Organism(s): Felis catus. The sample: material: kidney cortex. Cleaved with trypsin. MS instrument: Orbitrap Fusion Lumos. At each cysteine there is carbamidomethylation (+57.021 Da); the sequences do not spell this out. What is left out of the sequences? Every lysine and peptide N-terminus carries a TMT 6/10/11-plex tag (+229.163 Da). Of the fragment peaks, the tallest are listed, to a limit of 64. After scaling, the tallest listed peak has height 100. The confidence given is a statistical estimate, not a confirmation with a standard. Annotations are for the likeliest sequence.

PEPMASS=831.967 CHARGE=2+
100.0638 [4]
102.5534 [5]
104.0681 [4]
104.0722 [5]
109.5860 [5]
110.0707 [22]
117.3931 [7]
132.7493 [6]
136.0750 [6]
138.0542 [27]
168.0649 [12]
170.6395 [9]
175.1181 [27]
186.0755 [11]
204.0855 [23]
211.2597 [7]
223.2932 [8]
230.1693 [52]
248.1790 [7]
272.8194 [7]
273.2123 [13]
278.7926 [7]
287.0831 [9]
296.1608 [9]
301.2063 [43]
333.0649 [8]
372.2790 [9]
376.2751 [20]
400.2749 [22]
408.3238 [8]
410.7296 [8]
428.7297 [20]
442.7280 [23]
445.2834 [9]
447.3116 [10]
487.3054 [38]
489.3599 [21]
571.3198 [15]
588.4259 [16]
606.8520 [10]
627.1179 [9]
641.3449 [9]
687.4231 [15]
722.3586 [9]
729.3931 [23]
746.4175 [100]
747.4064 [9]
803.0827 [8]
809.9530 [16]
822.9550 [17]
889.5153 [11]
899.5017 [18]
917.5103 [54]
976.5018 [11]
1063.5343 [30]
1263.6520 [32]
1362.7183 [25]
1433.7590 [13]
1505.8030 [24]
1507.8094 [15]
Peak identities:
| m/z | ion |
|---|---|
| 175.1181 | y_1+ +R |
| 746.4175 | y_6+ |
| 976.5018 | y_8+ +TE |
| 1063.5343 | y_9+ +S |
| 1263.6520 | y_11+ +SI |
| 1362.7183 | y_12+ +V |
| 301.2063 | b_1+ +A |
| 400.2749 | b_2+ +V |
| 487.3054 | b_3+ +S |
| 687.4231 | b_5+ +IS |
| 917.5103 | b_7+ +TE |
| 729.3931 | y_6-NH3+ |
| 899.5017 | b_7-H2O+ |
| 273.2123 | a_1+ |
| 372.2790 | a_2+ |
| 889.5153 | a_7+ |
| 822.9550 | precursor-H2O++ |
| 296.1608 | PPT internal |
| 136.0750 | imm(Y) |
| 230.1693 | tag ion |
Suggested sequence: AVSISTEPPTYLR, confident, 99%
Modifications: only the fixed ones
Elemental formula: C72[13C]4H124N17[15N]O23
Monoisotopic mass: 1661.9191 Da
Share of listed intensity explained: 54%
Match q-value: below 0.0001
Species: Felis catus
Measured neutral mass: 1661.919 Da
Order not fixed by the main ion series: T6-E7, P8-L12